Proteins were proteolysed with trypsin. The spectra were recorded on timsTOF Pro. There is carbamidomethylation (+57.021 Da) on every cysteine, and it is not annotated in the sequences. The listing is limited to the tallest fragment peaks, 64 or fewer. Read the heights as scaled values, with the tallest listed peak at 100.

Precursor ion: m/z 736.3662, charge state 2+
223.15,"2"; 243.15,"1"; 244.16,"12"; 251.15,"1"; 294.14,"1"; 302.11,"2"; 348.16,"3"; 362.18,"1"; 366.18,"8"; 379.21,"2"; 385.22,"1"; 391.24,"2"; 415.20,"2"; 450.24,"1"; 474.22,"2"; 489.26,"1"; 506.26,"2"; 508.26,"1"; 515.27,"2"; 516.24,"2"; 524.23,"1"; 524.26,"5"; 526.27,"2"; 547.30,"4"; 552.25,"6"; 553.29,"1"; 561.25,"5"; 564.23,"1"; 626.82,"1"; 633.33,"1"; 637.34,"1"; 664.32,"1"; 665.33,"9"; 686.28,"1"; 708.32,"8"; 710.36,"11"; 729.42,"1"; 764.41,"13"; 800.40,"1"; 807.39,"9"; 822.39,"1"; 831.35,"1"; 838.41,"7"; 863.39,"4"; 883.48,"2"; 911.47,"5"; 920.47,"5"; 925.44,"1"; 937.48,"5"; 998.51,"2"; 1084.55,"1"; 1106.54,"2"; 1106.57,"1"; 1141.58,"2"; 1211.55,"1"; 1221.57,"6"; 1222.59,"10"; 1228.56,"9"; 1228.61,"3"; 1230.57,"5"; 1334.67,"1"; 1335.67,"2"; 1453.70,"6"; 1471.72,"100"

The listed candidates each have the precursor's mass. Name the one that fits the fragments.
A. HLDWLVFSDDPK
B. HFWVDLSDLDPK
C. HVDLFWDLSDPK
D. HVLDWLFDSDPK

(A)
b and y ions with a match: 17 for A, 3 for B, 3 for C and 7 for D.

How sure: 99%
Fragment ions: y2 244.16, y4 474.22, y5 561.25, y6 708.32, y7 807.39, y8 920.47, y9 1106.54, y10 1221.57, y11 1334.67, b2 251.15, b3 366.18, b4 552.25, b5 665.33, b6 764.41, b7 911.47, b8 998.51, b10 1228.56, b3-H2O 348.16, a2 223.15, a4 524.26, a5 637.34, a7 883.48, prec 1471.72, int LDW 415.20
Probably mixed in: ELSGFVQYPAFGR (2+, m/z 735.87): y3 379.21, y5 547.30, y6 710.36, y7 838.41, y8 937.48, y9 1084.55, y10 1141.58, y11 1228.61